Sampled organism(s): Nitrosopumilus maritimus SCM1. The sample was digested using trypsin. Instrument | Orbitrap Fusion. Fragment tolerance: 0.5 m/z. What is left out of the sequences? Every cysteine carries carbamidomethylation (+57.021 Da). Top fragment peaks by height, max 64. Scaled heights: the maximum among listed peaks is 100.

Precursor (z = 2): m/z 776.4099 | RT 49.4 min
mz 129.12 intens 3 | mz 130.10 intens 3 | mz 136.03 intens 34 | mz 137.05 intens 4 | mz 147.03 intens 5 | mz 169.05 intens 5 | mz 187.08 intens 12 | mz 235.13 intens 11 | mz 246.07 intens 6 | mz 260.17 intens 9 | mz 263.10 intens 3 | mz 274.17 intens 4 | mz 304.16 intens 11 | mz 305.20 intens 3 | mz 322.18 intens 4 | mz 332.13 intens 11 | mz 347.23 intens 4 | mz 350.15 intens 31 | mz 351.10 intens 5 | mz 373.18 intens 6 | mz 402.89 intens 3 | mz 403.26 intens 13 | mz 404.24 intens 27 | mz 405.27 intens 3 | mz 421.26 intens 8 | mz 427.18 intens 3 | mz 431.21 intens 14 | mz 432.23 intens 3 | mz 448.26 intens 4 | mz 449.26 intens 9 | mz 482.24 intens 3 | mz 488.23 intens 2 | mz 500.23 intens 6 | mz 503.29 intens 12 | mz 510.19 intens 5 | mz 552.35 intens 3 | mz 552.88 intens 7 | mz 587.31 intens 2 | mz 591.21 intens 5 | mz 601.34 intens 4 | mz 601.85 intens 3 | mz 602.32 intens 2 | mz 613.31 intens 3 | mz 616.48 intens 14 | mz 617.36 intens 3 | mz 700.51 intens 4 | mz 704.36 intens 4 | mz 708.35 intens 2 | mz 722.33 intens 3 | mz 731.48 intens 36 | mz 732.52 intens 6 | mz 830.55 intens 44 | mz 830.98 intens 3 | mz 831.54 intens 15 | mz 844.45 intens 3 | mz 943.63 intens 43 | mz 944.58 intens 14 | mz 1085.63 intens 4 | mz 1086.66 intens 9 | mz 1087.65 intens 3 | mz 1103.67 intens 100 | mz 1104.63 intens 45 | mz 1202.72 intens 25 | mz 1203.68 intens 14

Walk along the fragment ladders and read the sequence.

The precursor is at m/z 776.4099, its charge is 2+, and its neutral mass is 1550.805 Da.

y ions read from the C-terminal end; the starting point is water plus a proton (19.018):
y1 147.03: +128.01 = K/Q
y2 260.17: +113.14 = L/I
y3 347.23: +87.06 = S
y4 404.24: +57.01 = G
y5 503.29: +99.05 = V
y6 616.48: +113.19 = L/I
y7 731.48: +115.00 = D
y8 830.55: +99.07 = V
y9 943.63: +113.08 = L/I
y10 1103.67: +160.04 = C(+57.02)
y11 1202.72: +99.05 = V
The whole peptide (MH+) lies 349.09 above the last y ion, matching a gap (could be W + Y, in either order)

b ladder from the N-terminus, baseline proton = 1.007:
b ion 187.08: +186.07 = a gap (could be W, or A + D, or E + G, or S + V, in either order)
b ion 350.15: +163.07 = Y
b ion 449.26: +99.11 = V
b ion 722.33: +273.07 = a gap (could be C(+57.02) + L/I, or S + W, in either order)

Combined: <186.07>YVCLVDLVGSL(K/Q). These steps give only the mass of each gap. I and L are not distinguished.

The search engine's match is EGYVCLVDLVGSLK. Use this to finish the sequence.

186.07 = EG (calculated 186.064)
Total: 1550.801 Da calculated, 1550.805 Da from the precursor.

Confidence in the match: almost certain
Peak annotations:
ion	m/z
y1	147.03
y2	260.17
y3	347.23
y4	404.24
y5	503.29
y6	616.48
y7	731.48
y8	830.55
y9	943.63
y10	1103.67
y10^2	552.35
y11	1202.72
y11^2	601.85
b2	187.08
b3	350.15
b4	449.26
b6	722.33
y1-H2O	129.12
y1-NH3	130.10
y10-H2O	1085.63
y10-NH3	1086.66
b2-H2O	169.05
b3-H2O	332.13
b4-H2O	431.21
b5-H2O	591.21
b6-H2O	704.36
a3	322.18
a4	421.26
Imm-Y	136.03
b3+i	351.10
y4+i	405.27
y6+i	617.36
y7+i	732.52
y9+i	944.58
y10-NH3+i	1087.65
y10+i	1104.63
y11+i	1203.68